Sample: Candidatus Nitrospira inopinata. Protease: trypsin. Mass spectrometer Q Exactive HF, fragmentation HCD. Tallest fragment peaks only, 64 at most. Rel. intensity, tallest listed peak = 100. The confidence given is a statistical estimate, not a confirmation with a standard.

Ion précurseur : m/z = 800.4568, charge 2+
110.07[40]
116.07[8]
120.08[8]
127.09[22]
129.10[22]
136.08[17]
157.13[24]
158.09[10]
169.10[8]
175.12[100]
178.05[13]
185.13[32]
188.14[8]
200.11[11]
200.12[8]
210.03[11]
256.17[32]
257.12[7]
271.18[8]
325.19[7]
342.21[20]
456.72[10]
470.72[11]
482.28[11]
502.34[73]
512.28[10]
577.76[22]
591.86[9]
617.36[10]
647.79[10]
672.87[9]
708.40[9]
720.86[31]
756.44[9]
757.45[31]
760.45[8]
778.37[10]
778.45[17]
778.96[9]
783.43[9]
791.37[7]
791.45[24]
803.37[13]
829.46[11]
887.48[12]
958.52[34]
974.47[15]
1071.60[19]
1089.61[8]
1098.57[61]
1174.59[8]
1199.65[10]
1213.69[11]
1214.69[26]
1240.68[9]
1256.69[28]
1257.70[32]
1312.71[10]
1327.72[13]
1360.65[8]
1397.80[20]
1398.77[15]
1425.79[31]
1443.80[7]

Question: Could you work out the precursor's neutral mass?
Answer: Take the m/z, subtract 1.00728, multiply what remains by 2, and you get 1598.899 Da.

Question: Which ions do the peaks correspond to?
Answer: {"175.12": "y1 +R", "502.34": "y4 +TLL", "617.36": "y5 +D", "672.87": "y12 2+", "708.40": "y13 2+ +A", "185.13": "b2 +AL", "256.17": "b3 +A", "512.28": "b6 +AGQ", "1098.57": "b11", "1312.71": "b13 +TL", "1425.79": "b14 +L", "158.09": "y1-NH3", "271.18": "y2-NH3", "756.44": "y6-NH3", "887.48": "y7-NH3", "958.52": "y8-NH3", "1071.60": "y9-NH3", "1256.69": "y11-NH3", "1327.72": "y12-NH3", "157.13": "a2", "1397.80": "a14", "791.45": "prec-H2O 2+", "257.12": "int. AGQ", "1257.70": "y11-NH3 isotope"}

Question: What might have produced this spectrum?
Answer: ALAAGQIAMRDTLLR (confidence 99%)